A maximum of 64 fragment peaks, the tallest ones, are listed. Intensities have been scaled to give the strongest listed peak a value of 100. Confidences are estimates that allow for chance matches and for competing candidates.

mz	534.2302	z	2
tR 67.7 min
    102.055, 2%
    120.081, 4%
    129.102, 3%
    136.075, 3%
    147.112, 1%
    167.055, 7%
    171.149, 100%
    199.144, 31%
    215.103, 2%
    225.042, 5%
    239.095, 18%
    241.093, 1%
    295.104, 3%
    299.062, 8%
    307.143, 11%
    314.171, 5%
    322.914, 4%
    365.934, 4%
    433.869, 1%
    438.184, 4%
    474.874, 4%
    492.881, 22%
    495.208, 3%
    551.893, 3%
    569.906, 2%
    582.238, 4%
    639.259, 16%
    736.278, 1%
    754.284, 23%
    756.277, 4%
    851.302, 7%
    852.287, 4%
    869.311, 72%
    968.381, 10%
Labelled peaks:
mz,ion
147.11,y1
307.14,y2
438.18,y3
495.21,y4
582.24,y5
639.26,y6
754.28,y7
869.31,y8
968.38,y9
199.14,b2
314.17,b3
129.10,y1-H2O
736.28,y7-H2O
851.30,y8-H2O
852.29,y8-NH3
171.15,a2
215.10,VD internal
Likeliest peptide: VVDN(deam)GSGMC(cam)K (confident, 99%)
Modified residues: deamidation on N4 and carbamidomethylation on C9 | Calculated mass: 1066.4423 Da | Error: +3.3 ppm | Cleavages seen: 9 of 9

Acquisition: The sample material stems from Homo sapiens. Sample details: material: breast tumour tissue (FFPE) spiked with super-SILAC mix. Tandem mass spectra were obtained by HCD.